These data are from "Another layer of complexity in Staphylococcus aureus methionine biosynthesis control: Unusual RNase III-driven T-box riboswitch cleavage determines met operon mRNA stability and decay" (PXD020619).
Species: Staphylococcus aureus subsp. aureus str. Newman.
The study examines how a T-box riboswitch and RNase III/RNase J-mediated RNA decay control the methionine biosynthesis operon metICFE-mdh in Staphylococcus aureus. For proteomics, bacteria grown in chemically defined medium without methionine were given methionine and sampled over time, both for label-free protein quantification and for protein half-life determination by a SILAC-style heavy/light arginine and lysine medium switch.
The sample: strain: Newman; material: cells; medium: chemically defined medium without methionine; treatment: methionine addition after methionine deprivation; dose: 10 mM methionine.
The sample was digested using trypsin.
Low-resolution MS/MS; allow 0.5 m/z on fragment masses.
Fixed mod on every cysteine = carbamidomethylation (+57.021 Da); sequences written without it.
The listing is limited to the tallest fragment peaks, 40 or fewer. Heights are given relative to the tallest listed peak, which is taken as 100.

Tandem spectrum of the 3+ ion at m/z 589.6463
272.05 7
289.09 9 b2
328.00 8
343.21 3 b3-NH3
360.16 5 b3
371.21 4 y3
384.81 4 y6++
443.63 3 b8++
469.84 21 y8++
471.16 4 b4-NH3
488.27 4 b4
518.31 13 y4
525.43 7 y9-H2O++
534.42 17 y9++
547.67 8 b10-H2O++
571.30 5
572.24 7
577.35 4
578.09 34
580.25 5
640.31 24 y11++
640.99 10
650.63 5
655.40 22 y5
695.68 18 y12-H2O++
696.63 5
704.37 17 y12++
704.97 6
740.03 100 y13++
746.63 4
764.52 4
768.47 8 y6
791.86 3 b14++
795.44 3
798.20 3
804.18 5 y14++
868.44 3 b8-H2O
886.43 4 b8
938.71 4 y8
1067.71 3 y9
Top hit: CQAQLVEGLIHFVSR[Label:13C(6)15N(4)]
Conf.: 0.99
Explained intensity: 74%; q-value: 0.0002; Protein match: DNA ligase (ligA, A6QID2); Neutral mass: 1765.917 Da; Stretches of unproven order: L5-V6, V13-S14